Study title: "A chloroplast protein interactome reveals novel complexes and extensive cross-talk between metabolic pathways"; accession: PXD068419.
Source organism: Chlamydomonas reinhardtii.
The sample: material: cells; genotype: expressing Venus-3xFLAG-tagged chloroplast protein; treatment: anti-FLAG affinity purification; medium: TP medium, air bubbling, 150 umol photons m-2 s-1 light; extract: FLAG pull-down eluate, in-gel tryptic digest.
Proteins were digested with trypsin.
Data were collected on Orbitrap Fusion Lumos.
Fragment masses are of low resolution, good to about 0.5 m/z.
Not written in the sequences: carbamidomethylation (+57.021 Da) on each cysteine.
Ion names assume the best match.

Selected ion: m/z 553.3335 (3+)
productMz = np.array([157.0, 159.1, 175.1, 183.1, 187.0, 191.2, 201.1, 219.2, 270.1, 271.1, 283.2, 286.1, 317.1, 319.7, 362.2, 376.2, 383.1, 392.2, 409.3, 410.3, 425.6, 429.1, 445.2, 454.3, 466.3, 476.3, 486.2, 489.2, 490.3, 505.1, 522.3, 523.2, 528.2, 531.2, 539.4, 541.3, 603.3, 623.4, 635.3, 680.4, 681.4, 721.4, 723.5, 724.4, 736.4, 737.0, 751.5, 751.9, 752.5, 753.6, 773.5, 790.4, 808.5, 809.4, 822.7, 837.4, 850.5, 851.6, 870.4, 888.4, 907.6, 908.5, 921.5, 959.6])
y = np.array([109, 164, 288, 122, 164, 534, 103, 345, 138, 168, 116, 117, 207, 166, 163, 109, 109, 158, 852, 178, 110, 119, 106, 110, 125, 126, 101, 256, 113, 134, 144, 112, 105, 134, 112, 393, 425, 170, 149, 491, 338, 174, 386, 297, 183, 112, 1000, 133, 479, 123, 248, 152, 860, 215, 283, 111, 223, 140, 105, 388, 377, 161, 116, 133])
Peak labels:
mz,ion
751.5,y7+ or b7+
808.5,y8+
409.3,y3+
680.4,y6+
541.3,b5+
723.5,a7+
907.6,b9+ or y9+
175.1,y1+
850.5,b8+
809.4,y8+ iso1
736.4,y14++
410.3,y3+ iso1
623.4,y5+
319.7,b6++
159.1,a2+
187.0,b2+
392.2,y3-NH3+
522.3,y4+
851.6,b8+ iso1
286.1,b3+
454.3,y9++ or b9++
376.2,b7++ or y7++
Putative peptide: SVVRVPLVGAGTIPHR - very high
Modifications: none; Theoretical neutral mass: 1656.9788 Da; Mass error: -0.1 ppm; Intensity explained: 47%; Bonds covered: 10 of 15; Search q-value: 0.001